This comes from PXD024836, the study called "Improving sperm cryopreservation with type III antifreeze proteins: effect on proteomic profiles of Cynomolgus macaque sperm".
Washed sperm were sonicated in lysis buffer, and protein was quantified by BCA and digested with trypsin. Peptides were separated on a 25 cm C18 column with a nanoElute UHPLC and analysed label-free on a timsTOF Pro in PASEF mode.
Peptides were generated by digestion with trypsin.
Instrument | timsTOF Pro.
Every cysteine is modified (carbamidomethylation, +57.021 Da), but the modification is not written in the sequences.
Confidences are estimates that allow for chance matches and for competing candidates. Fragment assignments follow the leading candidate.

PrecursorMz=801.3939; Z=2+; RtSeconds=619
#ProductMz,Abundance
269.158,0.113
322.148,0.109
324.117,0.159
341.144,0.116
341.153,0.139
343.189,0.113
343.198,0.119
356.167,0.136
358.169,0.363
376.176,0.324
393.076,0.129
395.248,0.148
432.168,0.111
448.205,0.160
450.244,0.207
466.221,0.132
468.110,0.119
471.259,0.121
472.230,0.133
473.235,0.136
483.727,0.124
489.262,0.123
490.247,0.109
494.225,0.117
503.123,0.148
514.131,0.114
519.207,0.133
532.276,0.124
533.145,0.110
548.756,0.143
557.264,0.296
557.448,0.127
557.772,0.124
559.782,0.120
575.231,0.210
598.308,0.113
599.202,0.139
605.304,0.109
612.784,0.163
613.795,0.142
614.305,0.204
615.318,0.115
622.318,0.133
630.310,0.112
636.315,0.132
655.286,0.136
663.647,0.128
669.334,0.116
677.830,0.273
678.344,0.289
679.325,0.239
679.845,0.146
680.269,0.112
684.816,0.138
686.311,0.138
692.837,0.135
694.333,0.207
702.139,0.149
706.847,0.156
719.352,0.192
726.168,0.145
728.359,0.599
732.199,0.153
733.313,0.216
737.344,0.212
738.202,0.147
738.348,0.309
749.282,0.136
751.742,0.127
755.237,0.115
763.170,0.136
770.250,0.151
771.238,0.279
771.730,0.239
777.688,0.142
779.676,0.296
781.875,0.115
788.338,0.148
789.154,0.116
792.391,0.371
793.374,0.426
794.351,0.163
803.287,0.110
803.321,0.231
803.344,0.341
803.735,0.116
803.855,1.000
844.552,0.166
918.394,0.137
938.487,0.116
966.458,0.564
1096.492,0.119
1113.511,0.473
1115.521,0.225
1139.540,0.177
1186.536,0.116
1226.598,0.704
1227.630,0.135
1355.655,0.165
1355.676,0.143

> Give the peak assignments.
376.176 y3 +QTQ, 489.262 y4 +I, 636.315 y5 +F, 450.244 b4, 737.344 b7 +SEA, 794.351 b8 +G, 448.205 b9++ +T, 966.458 b10 +A, 483.727 b10++, 1113.511 b11 +F, 557.264 b11++, 1226.598 b12 +I, 613.795 b12++, 677.830 b13++ +Q, 728.359 b14++ +T, 358.169 y3-H2O, 471.259 y4-H2O, 472.230 y4-NH3, 684.816 y13-H2O++, 719.352 b7-H2O, 1096.492 b11-NH3, 548.756 b11-NH3++, 792.391 precursor-H2O++, 322.148 internal PHS

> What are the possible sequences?
  SKPHSEAGTAFIQTQ - 99%